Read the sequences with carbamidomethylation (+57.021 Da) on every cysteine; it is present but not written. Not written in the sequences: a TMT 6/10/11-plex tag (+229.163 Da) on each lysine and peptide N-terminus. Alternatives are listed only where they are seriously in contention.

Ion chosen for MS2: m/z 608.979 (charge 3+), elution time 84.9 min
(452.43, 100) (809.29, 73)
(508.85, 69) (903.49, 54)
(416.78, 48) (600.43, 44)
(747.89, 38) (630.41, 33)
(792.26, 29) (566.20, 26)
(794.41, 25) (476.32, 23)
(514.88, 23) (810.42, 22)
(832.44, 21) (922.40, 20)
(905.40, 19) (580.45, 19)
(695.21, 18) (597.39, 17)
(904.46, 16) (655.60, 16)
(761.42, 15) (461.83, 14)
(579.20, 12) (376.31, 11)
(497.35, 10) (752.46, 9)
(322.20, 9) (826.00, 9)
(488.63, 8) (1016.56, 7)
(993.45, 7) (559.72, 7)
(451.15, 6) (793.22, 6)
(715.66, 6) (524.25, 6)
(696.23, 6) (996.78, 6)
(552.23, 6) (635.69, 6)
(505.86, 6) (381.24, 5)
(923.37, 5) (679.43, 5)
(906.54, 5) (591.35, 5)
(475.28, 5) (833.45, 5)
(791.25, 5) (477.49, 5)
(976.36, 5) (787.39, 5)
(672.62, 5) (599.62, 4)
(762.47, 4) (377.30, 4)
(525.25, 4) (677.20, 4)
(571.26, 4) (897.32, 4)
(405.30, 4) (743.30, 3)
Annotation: 322.20 = y2, 416.78 = b6++, 451.15 = y3, 452.43 = b7++, 461.83 = y7++, 476.32 = b2, 477.49 = b2 M+1, 497.35 = y8++, 508.85 = b8++, 566.20 = y4, 630.41 = b10++, 695.21 = y5, 696.23 = y5 M+1, 752.46 = b12++, 761.42 = b5, 762.47 = b5 M+1, 792.26 = y6-NH3, 793.22 = y6-NH3 M+1, 809.29 = y6, 810.42 = y6 M+1, 826.00 = b13++, 832.44 = b6, 833.45 = b6 M+1, 903.49 = b7, 904.46 = b7 M+1, 905.40 = y7-NH3, 906.54 = y7-NH3 M+1, 922.40 = y7, 923.37 = y7 M+1, 993.45 = y8, 1016.56 = b8
Suggested sequence: FVMPGAALNEDEFR (prob. 0.99)
Modifications: only the fixed ones | Calculated mass: 1823.9079 Da | Matched intensity: 68% | Backbone bonds with an ion: 10 of 13 | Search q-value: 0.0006 | Precursor neutral mass: 1823.915 Da

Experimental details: Derived from Escherichia coli. Recorded for this sample: strain: DH5-alpha; material: cell lysate digest; medium: LB broth. Proteins were digested with trypsin. Which instrument and fragmentation? Orbitrap Fusion and CID. The fragment scans are low resolution (about ±0.5 m/z).